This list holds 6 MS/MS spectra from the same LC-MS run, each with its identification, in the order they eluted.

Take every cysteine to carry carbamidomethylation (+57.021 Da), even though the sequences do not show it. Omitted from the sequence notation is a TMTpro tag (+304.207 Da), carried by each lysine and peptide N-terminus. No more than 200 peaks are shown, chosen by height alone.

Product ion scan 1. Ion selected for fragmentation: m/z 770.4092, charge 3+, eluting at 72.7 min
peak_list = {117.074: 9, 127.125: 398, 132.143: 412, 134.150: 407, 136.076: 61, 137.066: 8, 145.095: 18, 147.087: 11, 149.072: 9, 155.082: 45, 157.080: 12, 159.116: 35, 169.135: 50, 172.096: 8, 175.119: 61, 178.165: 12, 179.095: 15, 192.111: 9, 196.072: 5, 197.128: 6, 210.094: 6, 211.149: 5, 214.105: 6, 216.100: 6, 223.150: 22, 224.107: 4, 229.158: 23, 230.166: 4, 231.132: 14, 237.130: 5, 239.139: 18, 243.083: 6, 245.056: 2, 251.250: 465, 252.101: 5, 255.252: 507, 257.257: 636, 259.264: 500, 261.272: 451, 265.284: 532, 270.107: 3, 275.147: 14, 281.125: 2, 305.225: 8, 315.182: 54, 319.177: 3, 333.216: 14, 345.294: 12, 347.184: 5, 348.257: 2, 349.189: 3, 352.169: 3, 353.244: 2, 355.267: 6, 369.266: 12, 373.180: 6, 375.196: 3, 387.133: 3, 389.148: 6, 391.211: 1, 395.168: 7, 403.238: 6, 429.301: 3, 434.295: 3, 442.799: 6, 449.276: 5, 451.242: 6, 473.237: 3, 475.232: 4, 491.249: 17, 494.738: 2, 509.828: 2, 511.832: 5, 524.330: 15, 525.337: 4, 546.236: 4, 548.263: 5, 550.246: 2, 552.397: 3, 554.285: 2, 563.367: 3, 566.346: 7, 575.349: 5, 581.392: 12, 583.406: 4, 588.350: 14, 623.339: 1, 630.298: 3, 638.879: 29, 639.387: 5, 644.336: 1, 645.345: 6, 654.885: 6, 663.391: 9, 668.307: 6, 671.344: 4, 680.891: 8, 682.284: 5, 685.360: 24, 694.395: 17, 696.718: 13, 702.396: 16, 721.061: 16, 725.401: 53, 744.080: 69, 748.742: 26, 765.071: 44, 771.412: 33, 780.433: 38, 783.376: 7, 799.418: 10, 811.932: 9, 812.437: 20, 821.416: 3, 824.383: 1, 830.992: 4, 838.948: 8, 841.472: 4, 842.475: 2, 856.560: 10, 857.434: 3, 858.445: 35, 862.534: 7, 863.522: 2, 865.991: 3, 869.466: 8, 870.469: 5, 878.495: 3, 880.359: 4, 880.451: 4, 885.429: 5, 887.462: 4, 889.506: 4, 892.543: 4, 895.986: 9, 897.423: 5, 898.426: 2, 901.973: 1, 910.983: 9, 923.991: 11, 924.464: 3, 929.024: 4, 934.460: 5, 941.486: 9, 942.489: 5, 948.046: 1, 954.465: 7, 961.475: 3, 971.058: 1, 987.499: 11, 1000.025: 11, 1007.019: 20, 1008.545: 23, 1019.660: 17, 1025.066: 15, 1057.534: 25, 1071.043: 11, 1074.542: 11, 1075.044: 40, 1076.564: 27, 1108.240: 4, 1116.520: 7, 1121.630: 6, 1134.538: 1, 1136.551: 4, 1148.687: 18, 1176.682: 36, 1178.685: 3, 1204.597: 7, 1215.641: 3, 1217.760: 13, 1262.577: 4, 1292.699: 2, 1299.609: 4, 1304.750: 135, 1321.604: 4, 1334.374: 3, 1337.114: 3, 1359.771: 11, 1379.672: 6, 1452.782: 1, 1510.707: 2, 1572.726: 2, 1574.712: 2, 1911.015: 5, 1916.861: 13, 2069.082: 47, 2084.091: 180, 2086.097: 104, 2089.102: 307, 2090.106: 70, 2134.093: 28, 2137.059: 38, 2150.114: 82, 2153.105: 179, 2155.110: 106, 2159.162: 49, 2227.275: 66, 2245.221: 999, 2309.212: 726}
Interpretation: KFYEQM[+15.9949]NGPVTAGSR
Reliability: strong, 90%
Runners-up: nothing close
Formula: C89[13C]14H163N23[15N]4O30S
Theoretical neutral mass: 2308.2131 Da
Neutral mass: 2308.206 Da
Residues whose order the peaks leave open: N7-G8, P9-V10, T11-A12, G13-S14
Annotation: 175.119: y1; 319.177: y3; 491.249: y5; 858.445: y9; 1262.577: y12; 1572.726: y14; 369.266: b1^2; 442.799: b2^2; 524.330: b3^2; 1176.682: b4; 1304.750: b5; 811.932: b8^2; 373.180: y4-NH3; 237.130: y5-H2O^2; 941.486: y10-CH4SO; 494.738: y10-NH3^2; 1116.520: y11-NH3; 987.499: b12-NH3^2; 1019.660: a3; 2309.212: p; 136.076: immonium Y; 127.125: reporter; 132.143: reporter; 134.150: reporter; 942.489: y10-CH4SO+i

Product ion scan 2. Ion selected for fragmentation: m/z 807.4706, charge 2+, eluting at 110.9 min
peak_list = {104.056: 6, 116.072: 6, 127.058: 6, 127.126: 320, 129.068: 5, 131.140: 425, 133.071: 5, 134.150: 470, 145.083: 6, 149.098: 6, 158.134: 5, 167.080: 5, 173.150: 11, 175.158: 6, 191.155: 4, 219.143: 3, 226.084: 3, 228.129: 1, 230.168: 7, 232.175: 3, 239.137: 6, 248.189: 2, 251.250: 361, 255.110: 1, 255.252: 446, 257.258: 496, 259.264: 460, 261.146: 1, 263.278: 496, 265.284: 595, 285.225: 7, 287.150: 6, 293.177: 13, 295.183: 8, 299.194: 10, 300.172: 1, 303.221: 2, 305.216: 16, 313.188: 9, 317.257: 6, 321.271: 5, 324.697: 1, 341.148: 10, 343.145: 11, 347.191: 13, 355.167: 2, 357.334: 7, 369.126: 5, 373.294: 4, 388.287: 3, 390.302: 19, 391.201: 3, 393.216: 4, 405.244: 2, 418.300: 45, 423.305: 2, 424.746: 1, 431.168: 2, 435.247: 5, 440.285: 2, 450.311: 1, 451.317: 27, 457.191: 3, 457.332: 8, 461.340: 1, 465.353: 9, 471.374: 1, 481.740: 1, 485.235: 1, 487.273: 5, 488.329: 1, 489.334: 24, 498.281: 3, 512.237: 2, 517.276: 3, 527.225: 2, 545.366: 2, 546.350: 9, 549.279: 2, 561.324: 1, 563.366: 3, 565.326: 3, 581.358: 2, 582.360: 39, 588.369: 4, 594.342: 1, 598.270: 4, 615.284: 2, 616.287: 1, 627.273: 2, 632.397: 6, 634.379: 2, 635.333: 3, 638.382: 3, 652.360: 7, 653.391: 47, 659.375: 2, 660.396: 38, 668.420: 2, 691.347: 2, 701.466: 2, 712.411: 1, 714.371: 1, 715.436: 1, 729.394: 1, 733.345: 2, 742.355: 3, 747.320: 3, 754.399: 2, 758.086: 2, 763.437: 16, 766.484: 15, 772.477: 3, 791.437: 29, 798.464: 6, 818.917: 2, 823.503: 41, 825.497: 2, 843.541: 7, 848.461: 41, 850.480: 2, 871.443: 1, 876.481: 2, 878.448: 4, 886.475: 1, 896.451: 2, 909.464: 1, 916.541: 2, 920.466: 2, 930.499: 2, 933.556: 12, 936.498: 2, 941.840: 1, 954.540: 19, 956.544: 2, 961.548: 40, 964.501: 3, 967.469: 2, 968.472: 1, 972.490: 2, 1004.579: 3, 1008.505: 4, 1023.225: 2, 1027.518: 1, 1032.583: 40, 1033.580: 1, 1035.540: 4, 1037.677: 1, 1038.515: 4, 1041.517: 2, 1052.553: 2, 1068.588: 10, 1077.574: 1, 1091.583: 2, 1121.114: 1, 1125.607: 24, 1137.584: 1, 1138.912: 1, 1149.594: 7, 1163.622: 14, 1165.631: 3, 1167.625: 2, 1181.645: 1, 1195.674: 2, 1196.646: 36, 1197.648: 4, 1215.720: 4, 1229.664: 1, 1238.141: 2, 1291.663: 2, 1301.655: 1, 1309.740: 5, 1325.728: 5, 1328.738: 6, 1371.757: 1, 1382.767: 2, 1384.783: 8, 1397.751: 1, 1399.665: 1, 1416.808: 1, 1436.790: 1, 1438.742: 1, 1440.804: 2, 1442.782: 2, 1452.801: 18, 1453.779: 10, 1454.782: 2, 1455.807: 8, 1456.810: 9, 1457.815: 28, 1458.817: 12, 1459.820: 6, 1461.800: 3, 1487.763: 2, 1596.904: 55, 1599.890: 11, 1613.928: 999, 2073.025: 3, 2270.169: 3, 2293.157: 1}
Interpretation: IAGNMGLAMK
Reliability: strong, 90%
Runners-up: nothing close
Formula: C58[13C]14H126N14[15N]4O18S2
Theoretical neutral mass: 1612.9290 Da
Protein: Sterol carrier protein 2 (Scp2, G3GW11)
Neutral mass: 1612.927 Da
Residues whose order the peaks leave open: none
Annotation: 451.317: y1; 582.360: y2; 653.391: y3; 766.484: y4; 823.503: y5; 954.540: y6; 1068.588: y7; 1125.607: y8; 1196.646: y9; 418.300: b1; 489.334: b2; 546.350: b3; 660.396: b4; 791.437: b5; 848.461: b6; 961.548: b7; 1032.583: b8; 1163.622: b9; 565.326: y2-NH3; 390.302: a1; 461.340: a2; 933.556: a7; 798.464: p-H2O^2; 1613.928: p; 305.216: whole tag; 127.126: reporter; 131.140: reporter; 134.150: reporter; 1033.580: b8+i; 1197.648: y9+i

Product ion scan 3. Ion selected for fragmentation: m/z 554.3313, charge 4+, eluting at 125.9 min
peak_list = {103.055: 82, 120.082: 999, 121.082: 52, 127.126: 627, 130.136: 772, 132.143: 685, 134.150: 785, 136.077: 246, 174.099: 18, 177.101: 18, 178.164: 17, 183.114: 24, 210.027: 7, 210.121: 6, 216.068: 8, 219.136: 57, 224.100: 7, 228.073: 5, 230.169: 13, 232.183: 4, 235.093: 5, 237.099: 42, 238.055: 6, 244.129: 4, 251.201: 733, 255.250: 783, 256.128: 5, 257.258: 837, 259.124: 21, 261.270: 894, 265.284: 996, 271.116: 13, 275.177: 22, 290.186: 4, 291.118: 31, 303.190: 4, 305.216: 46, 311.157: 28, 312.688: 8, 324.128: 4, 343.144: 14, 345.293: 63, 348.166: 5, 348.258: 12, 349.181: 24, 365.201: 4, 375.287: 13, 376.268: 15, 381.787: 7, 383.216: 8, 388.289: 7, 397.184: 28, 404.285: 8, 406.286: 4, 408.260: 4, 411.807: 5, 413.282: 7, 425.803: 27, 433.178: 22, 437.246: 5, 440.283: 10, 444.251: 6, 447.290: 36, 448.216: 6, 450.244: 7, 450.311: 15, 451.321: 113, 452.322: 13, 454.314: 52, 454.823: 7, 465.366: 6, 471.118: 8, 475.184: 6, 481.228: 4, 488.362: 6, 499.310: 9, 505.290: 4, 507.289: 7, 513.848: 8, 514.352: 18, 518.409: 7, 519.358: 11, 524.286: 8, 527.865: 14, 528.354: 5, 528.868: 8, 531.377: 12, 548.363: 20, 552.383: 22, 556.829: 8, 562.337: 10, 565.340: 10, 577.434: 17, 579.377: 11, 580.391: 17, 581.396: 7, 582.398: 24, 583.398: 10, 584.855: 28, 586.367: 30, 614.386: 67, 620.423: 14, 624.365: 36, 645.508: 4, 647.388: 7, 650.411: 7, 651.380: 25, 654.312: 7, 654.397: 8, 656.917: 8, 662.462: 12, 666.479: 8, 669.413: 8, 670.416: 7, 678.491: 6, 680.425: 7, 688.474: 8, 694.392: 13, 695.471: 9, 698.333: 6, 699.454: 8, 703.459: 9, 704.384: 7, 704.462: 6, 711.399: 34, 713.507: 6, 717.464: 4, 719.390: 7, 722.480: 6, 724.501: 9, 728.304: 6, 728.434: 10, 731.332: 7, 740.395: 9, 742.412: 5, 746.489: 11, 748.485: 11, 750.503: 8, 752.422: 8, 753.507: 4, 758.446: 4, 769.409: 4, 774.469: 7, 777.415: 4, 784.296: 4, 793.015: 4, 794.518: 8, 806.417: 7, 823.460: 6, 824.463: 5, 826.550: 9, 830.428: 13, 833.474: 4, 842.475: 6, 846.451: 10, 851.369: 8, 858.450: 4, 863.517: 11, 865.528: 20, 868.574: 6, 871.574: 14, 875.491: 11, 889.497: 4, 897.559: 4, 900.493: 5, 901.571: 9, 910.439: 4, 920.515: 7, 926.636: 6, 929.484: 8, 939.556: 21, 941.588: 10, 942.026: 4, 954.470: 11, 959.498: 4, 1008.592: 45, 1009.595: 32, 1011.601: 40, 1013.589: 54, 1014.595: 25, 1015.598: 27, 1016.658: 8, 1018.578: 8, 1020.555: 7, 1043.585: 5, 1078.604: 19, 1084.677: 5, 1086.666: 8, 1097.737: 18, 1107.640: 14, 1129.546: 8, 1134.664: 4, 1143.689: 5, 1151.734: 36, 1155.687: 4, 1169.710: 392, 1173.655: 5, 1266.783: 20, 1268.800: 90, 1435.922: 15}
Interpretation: KLGFDVAFNYK
Reliability: very strong, 99%
Runners-up: nothing close
Formula: C87[13C]21H167N17[15N]6O25
Theoretical neutral mass: 2213.3030 Da
Neutral mass: 2213.296 Da
Residues whose order the peaks leave open: K1-L2, F4-D5
Annotation: 451.321: y1; 614.386: y2; 728.434: y3; 875.491: y4; 425.803: b2^2; 454.314: b3^2; 1169.710: b5; 1268.800: b6; 711.399: y3-NH3; 858.450: y4-NH3; 120.082: immonium F; 136.077: immonium Y; 305.216: whole tag; 127.126: reporter; 130.136: reporter; 132.143: reporter; 134.150: reporter; 452.322: y1+i

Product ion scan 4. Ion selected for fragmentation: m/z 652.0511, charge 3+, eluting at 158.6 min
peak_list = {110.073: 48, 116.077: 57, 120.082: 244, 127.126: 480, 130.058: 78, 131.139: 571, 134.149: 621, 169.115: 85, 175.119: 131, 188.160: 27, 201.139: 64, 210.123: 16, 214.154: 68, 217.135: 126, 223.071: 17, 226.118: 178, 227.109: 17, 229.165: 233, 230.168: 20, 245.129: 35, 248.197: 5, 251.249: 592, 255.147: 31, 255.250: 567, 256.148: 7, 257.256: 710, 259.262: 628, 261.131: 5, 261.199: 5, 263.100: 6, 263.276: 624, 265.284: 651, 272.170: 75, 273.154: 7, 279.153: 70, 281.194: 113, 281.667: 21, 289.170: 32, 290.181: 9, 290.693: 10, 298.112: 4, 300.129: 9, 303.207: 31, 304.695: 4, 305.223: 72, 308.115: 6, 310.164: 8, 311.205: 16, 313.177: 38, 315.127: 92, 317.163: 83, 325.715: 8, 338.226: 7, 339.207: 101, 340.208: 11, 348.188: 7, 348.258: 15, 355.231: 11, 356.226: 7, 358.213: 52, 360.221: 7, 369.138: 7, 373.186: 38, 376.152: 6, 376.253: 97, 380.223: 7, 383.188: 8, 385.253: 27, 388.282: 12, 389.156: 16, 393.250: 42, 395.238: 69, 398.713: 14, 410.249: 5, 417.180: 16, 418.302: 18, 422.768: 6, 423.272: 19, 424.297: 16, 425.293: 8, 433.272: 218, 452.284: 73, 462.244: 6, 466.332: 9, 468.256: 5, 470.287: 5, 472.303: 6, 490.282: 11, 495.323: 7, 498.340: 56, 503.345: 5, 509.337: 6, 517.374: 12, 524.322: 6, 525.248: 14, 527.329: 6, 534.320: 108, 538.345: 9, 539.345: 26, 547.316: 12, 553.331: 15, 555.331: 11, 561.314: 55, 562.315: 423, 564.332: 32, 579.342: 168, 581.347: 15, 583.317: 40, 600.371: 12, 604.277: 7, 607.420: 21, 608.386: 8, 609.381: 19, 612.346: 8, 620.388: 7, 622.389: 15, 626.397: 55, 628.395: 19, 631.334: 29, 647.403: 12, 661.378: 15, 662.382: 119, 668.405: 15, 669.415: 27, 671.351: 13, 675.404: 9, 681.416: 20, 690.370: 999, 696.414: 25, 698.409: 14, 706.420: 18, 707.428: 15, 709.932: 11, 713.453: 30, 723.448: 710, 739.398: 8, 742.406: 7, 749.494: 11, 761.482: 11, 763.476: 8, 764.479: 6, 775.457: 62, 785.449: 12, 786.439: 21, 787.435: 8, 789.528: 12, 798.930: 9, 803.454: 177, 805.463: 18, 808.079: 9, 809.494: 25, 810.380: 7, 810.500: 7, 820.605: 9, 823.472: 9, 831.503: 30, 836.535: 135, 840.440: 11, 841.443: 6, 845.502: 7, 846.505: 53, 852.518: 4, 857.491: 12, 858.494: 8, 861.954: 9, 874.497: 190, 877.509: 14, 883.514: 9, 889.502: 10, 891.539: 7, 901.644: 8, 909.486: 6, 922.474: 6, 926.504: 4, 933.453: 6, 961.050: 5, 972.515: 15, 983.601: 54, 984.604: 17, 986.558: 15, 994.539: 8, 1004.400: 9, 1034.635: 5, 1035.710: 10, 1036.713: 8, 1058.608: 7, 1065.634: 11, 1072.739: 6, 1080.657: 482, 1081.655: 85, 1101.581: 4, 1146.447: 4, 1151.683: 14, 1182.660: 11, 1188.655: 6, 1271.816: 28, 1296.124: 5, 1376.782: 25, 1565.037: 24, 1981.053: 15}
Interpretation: AGEQLAPFLPQLIPR
Reliability: very strong, 99%
Runners-up: nothing close
Formula: C85[13C]7H149N21[15N]2O23
Theoretical neutral mass: 1953.1372 Da
Protein: Proteasome adapter and scaffold protein ECM29 (Ecpas, A0A9J7JAL6)
Neutral mass: 1953.131 Da
Residues whose order the peaks leave open: none
Annotation: 175.119: y1; 272.170: y2; 385.253: y3; 498.340: y4; 626.397: y5; 723.448: y6; 836.535: y7; 983.601: y8; 1080.657: y9; 1151.683: y10; 376.253: b1; 433.272: b2; 562.315: b3; 690.370: b4; 803.454: b5; 874.497: b6; 255.147: y2-NH3; 609.381: y5-NH3; 706.420: y6-NH3; 410.249: y7-NH3^2; 785.449: b5-H2O; 786.439: b5-NH3; 1101.581: b8-NH3; 348.258: a1; 534.320: a3; 662.382: a4; 775.457: a5; 315.127: internal-GEQ; 355.231: internal-QLI; 358.213: internal-PFL; 452.284: internal-LPQL; 120.082: immonium F; 127.126: reporter; 131.139: reporter; 134.149: reporter; 256.148: y2-NH3+i; 707.428: y6-NH3+i; 984.604: y8+i; 1081.655: y9+i

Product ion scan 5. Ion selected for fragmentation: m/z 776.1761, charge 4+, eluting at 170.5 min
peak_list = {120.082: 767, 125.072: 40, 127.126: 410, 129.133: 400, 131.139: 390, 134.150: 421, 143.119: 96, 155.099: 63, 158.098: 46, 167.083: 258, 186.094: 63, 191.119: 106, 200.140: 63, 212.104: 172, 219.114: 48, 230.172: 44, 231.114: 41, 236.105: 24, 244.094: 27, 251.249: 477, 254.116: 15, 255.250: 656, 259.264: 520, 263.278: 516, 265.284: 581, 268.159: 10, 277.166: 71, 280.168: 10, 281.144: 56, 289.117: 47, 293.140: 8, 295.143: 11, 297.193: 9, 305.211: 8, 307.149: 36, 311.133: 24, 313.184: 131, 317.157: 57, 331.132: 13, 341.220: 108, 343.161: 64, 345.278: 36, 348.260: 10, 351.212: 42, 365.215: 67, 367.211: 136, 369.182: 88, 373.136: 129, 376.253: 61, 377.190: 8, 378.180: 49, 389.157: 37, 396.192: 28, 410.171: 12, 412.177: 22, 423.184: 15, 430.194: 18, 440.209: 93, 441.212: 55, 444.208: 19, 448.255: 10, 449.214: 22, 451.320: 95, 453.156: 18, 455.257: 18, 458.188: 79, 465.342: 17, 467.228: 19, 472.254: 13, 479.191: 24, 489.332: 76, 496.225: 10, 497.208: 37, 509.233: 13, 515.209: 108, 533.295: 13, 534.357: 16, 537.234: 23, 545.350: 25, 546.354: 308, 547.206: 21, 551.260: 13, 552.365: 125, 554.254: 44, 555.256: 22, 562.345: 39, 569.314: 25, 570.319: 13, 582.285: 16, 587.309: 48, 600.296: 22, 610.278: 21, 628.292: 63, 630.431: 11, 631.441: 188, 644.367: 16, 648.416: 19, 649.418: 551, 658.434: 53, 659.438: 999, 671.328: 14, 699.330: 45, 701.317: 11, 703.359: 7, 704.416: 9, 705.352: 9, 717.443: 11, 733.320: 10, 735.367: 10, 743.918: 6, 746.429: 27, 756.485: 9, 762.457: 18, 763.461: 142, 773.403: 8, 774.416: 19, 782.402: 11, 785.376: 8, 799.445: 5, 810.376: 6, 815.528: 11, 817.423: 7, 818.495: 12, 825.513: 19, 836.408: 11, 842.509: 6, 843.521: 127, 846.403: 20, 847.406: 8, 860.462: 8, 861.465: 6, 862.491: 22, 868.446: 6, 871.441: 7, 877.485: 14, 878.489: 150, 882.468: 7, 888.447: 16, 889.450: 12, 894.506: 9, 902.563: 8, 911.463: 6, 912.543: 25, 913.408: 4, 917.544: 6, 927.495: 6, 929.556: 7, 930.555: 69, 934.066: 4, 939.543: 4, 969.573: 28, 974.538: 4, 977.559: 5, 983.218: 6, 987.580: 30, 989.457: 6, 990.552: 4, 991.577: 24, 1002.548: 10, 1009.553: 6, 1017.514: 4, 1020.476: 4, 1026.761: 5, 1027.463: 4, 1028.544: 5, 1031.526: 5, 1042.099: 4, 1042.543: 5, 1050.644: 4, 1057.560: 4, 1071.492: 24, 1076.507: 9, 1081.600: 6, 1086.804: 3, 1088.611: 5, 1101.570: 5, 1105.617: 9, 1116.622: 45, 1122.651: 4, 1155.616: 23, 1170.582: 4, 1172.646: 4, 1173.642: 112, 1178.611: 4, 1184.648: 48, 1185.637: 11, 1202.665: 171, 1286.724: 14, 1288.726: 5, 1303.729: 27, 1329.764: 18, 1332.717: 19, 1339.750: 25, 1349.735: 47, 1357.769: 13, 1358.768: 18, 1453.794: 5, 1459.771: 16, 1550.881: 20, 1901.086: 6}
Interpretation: ALGLPSSGEGLAFFTFPNIDNPTK
Reliability: very strong, 99%
Runners-up: nothing close
Formula: C131[13C]14H223N29[15N]4O41
Theoretical neutral mass: 3100.6730 Da
Neutral mass: 3100.675 Da
Residues whose order the peaks leave open: F13-T15
Annotation: 451.320: y1; 552.365: y2; 649.418: y3; 763.461: y4; 878.489: y5; 991.577: y6; 1105.617: y7; 1202.665: y8; 1349.735: y9; 376.253: b1; 489.332: b2; 546.354: b3; 659.438: b4; 756.485: b5; 843.521: b6; 930.555: b7; 987.580: b8; 1116.622: b9; 1173.642: b10; 1286.724: b11; 1357.769: b12; 534.357: y2-H2O; 746.429: y4-NH3; 974.538: y6-NH3; 1184.648: y8-H2O; 1185.637: y8-NH3; 1332.717: y9-NH3; 825.513: b6-H2O; 912.543: b7-H2O; 969.573: b8-H2O; 1155.616: b10-H2O; 1339.750: b12-H2O; 348.260: a1; 631.441: a4; 815.528: a6; 902.563: a7; 1329.764: a12; 244.094: internal-GEG; 343.161: internal-NID; 378.180: internal-FFT-H2O; 396.192: internal-FFT; 440.209: internal-PNID; 458.188: internal-PSSGE; 467.228: internal-AFFT; 472.254: internal-FPNI; 515.209: internal-PSSGEG; 554.254: internal-PNIDN; 120.082: immonium F; 305.211: whole tag; 127.126: reporter; 129.133: reporter; 131.139: reporter; 134.150: reporter; 441.212: internal-PNID+i; 555.256: internal-PNIDN+i; 1358.768: b12+i

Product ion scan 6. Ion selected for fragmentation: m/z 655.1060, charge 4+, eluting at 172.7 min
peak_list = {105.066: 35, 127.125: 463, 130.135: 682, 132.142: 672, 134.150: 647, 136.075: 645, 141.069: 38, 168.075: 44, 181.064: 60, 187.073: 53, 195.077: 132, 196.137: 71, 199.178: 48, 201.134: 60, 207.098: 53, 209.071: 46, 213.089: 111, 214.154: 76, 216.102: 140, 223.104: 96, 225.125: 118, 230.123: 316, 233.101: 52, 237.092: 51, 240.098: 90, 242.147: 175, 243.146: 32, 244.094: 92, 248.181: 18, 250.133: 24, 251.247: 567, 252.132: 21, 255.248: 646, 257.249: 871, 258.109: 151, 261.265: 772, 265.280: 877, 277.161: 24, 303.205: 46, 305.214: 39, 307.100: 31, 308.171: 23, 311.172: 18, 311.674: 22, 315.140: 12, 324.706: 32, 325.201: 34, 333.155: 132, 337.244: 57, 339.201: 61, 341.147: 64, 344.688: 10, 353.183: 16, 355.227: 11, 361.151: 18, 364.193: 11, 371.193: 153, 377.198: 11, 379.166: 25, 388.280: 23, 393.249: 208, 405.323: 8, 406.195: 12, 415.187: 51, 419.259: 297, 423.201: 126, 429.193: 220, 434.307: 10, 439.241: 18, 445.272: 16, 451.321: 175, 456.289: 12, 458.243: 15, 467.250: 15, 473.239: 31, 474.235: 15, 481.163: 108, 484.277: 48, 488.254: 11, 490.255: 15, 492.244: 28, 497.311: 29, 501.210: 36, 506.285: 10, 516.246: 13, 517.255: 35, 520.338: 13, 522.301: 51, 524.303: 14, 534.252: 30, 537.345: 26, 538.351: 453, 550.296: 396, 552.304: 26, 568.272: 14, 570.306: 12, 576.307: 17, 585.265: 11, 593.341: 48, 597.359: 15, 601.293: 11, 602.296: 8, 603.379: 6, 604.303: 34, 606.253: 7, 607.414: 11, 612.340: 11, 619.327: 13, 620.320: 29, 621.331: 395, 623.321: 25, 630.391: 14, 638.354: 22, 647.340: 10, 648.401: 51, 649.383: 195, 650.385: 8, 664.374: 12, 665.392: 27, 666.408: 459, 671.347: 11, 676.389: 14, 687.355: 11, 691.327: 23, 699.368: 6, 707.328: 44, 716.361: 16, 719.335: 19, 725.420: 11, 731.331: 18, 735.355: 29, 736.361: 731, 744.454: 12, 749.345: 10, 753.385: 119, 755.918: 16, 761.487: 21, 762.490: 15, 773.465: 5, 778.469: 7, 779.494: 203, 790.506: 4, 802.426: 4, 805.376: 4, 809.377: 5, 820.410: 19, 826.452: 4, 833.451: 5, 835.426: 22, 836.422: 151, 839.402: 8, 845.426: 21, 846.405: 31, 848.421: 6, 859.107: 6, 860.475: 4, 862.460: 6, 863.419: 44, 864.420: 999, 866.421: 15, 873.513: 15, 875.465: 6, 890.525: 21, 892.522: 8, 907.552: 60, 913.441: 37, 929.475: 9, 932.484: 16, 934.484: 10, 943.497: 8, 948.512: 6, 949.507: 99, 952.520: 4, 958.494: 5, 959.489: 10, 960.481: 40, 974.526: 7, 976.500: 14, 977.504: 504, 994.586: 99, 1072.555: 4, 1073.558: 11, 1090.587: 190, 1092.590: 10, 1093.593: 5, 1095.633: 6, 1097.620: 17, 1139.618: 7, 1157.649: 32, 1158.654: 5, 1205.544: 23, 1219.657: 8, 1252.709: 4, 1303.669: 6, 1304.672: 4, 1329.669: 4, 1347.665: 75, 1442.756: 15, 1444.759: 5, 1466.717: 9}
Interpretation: NMADQIIQEIYSQIQSK
Reliability: very strong, 99%
Runners-up: nothing close
Formula: C102[13C]14H191N25[15N]4O36S
Theoretical neutral mass: 2616.4078 Da
Protein: Transketolase (Tkt, G3GUU5)
Neutral mass: 2616.395 Da
Residues whose order the peaks leave open: Q8-I10
Annotation: 451.321: y1; 538.351: y2; 666.408: y3; 779.494: y4; 907.552: y5; 994.586: y6; 1157.649: y7; 419.259: b1; 550.296: b2; 621.331: b3; 736.361: b4; 864.420: b5; 977.504: b6; 1090.587: b7; 520.338: y2-H2O; 648.401: y3-H2O; 649.383: y3-NH3; 324.706: y3-H2O^2; 761.487: y4-H2O; 890.525: y5-NH3; 445.272: y5-H2O^2; 1252.709: y8-H2O; 604.303: b3-NH3; 719.335: b4-NH3; 846.405: b5-H2O; 959.489: b6-H2O; 960.481: b6-NH3; 1073.558: b7-NH3; 1329.669: b9-H2O; 1442.756: b10-H2O; 522.301: a2; 593.341: a3; 836.422: a5; 949.507: a6; 187.073: internal-AD; 240.098: internal-QE-H2O; 244.094: internal-DQ; 258.109: internal-QE; 353.183: internal-IQE-H2O; 371.193: internal-IQE; 406.195: internal-EIY; 484.277: internal-IIQE; 492.244: internal-IYSQ; 534.252: internal-QEIY; 136.075: immonium Y; 305.214: whole tag; 127.125: reporter; 130.135: reporter; 132.142: reporter; 134.150: reporter; 650.385: y3-NH3+i; 762.490: y4-H2O+i; 1158.654: y7+i

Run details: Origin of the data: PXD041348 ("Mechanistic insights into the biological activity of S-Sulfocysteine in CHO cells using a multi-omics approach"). The sample was obtained from Cricetulus griseus. Sample details: run type: fraction series; strain: CHO-K1 GS; material: cells; extract: tryptic peptides, high pH reversed-phase fraction; fraction: fraction 4. Cleaved with trypsin. Instrument: timsTOF Pro.